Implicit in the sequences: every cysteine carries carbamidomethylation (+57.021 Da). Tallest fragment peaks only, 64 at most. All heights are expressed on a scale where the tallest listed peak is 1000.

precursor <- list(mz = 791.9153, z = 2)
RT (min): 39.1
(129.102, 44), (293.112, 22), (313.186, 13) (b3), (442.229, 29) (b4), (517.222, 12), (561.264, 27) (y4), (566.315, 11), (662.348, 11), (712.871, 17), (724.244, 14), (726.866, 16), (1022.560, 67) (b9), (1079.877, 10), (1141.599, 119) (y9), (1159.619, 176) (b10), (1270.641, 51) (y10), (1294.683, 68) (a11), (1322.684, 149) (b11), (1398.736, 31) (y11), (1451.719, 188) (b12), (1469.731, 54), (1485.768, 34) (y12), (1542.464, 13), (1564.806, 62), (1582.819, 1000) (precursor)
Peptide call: PSKEPERVVHYEI (confidence 0.99)
Molecular formula: C71H111N19O22; Explained intensity: 87%; Backbone bonds with an ion: 8 of 12; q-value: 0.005; Taxon: Homo sapiens; Order not shown by the fragments: P5-V9

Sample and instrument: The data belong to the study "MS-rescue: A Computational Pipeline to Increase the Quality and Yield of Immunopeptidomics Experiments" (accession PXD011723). The biological source of the sample is Homo sapiens. Immunopeptidomics of the Jurkat T-cell leukemia line, in which HLA class I peptides were isolated after cell lysis with different detergents at concentrations above or below their critical micelle concentration. The data serve to test a computational pipeline that refines peptide-spectrum assignment using the HLA allele binding specificities of the cell line. Conditions of this sample: strain: Jurkat; material: cells; health: T-cell acute lymphoblastic leukemia; treatment: lysis with sodium deoxycholate; dose: 0.25% (w/v); extract: HLA class I immunoprecipitation (W6/32); fraction: pooled odd fractions. Prep note: protease digestion skipped. Acquisition was done on Orbitrap Fusion Lumos.